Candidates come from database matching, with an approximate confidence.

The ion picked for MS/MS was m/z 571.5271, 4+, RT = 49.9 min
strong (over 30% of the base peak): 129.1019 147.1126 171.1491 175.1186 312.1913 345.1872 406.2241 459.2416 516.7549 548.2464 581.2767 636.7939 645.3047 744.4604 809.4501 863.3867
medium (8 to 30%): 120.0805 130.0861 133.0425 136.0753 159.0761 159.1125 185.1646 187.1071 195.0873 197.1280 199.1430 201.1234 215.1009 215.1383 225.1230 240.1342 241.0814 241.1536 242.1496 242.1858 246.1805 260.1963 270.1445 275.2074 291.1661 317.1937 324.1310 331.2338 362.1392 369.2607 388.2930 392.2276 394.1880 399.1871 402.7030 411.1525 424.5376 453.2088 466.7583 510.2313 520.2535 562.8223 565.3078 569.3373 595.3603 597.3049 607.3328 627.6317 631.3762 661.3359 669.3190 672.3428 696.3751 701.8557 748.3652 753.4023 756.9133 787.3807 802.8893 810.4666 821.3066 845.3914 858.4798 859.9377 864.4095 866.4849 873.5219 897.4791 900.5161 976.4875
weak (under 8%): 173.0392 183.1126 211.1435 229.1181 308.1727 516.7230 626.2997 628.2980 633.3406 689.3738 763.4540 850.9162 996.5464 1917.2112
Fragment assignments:
175.1186,y1 +R
317.1937,y3 +AA
689.3738,y6 +SER
345.1872,y6(2+)
402.7030,y7(2+) +D
459.2416,y8(2+) +L
516.7549,y9(2+) +D
581.2767,y10(2+) +E
645.3047,y11(2+) +Q
701.8557,y12(2+) +L
802.8893,y14(2+) +SD
626.2997,b11(2+)
672.3428,y6-NH3
787.3807,y7-NH3
394.1880,y7-NH3(2+)
636.7939,y11-NH3(2+)
850.9162,y15-NH3(2+)
225.1230,b2-H2O
548.2464,b5-H2O
661.3359,b6-H2O
748.3652,b7-H2O
863.3867,b8-H2O
976.4875,b9-H2O
215.1383,a2
308.1727,int GHI
324.1310,int EGH
453.2088,int HISD
Assignment: ELEGHISDLQEDLDSERAAR
Est. probability: 0.99
Elemental formula: C93H151N29O38
Calculated monoisotopic mass: 2282.0775 Da
Bonds covered: 10 of 19
Observed mass: 2282.079 Da
Order not fixed by the main ion series: E1-I6, S7-D8, S15-R17

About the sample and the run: The sample analysed here came from Homo sapiens. The sample: clinical group: histologically normal; time: fetal; material: gut; extract: basic reversed-phase peptide fractionation; method: basic reversed-phase fractionation, LTQ Orbitrap Elite; fraction: 20. Digestion protease: trypsin. Acquired with HCD fragmentation.